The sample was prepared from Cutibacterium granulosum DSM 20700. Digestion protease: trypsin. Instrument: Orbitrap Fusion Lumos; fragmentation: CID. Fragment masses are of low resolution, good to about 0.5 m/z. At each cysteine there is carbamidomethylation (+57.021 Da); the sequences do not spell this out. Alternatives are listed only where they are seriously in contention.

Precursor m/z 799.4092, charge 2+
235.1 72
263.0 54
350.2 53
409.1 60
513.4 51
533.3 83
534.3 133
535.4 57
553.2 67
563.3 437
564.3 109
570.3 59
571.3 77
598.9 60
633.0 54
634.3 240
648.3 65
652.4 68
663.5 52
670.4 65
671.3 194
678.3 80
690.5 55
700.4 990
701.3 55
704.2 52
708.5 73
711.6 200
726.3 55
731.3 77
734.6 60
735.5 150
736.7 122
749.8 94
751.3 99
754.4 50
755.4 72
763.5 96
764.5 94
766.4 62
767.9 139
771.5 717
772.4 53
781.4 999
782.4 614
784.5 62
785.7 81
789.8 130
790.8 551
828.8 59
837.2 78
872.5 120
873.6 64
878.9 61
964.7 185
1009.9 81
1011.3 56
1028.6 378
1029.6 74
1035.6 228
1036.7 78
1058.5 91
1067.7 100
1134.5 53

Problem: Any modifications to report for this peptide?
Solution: No.

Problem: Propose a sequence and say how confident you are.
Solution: GADLNVGVTHAPYQR
Probability correct: 0.99

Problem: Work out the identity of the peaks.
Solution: b6-NH3 = 553.2, y4 = 563.3, y4 13C = 564.3, b6 = 570.3, y5 = 634.3, b8-H2O = 708.5, y13++ = 735.5, y6-NH3 = 754.4, y6 = 771.5, y6 13C = 772.4, precursor-H2O++ = 790.8, y7 = 872.5, y7 13C = 873.6, b10 = 964.7, y9 = 1028.6, y9 13C = 1029.6, b11 = 1035.6, b11 13C = 1036.7

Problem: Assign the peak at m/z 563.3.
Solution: You are looking at y4 at m/z 563.3, which corresponds to the last 4 residues (PYQR), charge 1+.